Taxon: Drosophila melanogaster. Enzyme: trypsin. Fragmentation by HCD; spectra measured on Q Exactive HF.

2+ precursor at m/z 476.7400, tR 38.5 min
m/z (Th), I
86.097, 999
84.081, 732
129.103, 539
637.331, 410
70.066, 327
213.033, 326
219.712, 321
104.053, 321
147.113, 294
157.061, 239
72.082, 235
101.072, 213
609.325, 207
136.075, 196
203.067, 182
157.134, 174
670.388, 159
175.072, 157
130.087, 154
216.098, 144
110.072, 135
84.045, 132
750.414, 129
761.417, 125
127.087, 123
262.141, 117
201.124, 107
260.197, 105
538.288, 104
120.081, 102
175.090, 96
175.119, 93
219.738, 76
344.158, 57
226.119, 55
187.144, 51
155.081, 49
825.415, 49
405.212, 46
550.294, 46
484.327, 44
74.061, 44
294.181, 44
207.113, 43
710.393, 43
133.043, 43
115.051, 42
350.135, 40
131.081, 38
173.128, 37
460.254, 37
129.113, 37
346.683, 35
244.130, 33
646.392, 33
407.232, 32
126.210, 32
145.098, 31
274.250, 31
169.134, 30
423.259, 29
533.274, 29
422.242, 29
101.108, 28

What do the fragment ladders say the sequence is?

In neutral form, the 2+ precursor at m/z 476.7400 has a mass of 951.465 Da.

y ions read from the C-terminal end; the starting point is water plus a proton (19.018):
y1 147.113: +128.095 = K
y2 294.181: +147.068 = F
y3 422.242: +128.061 = Q
y4 550.294: +128.052 = Q
y5 637.331: +87.037 = S
y6 750.414: +113.083 = L/I
End of the y ladder to MH+: 202.06 = possibly A + M, or D + S (order not shown)

Partial sequence: [202.06]LSQQFK. Leu and Ile weigh the same, so both are written L.

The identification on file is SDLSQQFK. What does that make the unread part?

202.06 Da is SD, whose residues add up to 202.059.
Calculated mass 951.466 Da; observed 951.465 Da.

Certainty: 0.99
Fragment matches:
| m/z | ion |
|---|---|
| 84.045 | imm Q-NH3 |
| 84.081 | imm K-NH3 |
| 86.097 | imm L/I |
| 101.072 | imm Q |
| 101.108 | imm K |
| 120.081 | imm F |
| 129.103 | y1-H2O+ |
| 130.087 | y1-NH3+ |
| 147.113 | y1+ |
| 175.072 | a2+ |
| 203.067 | b2+ |
| 294.181 | y2+ |
| 344.158 | int. SQQ |
| 405.212 | y3-NH3+ |
| 422.242 | y3+ |
| 533.274 | y4-NH3+ |
| 550.294 | y4+ |
| 637.331 | y5+ |
| 750.414 | y6+ |